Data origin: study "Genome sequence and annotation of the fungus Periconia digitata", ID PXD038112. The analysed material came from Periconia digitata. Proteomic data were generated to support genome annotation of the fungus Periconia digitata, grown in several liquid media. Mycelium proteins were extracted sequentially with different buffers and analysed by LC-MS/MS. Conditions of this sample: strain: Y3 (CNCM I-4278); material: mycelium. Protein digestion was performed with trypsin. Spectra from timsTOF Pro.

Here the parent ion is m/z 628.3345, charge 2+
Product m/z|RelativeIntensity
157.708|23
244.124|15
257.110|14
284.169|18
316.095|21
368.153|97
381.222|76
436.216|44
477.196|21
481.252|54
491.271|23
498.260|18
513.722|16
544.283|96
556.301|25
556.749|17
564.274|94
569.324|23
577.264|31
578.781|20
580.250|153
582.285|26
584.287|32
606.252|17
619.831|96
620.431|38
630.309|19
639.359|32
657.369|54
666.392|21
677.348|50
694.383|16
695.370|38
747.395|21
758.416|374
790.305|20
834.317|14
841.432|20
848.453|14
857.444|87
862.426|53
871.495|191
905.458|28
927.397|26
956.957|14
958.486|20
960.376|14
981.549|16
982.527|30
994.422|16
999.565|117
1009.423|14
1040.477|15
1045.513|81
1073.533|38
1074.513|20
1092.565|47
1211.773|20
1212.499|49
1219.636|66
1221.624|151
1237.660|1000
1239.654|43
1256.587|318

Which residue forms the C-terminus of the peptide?
K (lysine).

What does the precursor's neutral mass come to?
Using (m/z − 1.00728) × 2, the mass is 1254.654 Da.

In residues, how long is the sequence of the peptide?
Residues: 10.

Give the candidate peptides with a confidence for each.
QQQITLYPHK, 0.99

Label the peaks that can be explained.
284.17 [y2], 381.22 [y3], 544.28 [y4], 657.37 [y5], 758.42 [y6], 871.50 [y7], 999.57 [y8], 498.26 [b4], 981.55 [y8-H2O], 982.53 [y8-NH3], 491.27 [y8-H2O++], 368.15 [b3-NH3], 582.29 [b5-NH3], 694.38 [b6-H2O], 695.37 [b6-NH3], 857.44 [b7-H2O], 619.83 [prec-NH3++]

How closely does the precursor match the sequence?
Calculated m/z 628.3433 implies an error of -14.0 ppm.

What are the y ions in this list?
y2, y3, y4, y5, y6, y7 and y8.

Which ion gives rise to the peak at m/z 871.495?
m/z 871.495 is identified as y7, representing the last 7 residues (ITLYPHK), charge 1+.

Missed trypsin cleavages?
No.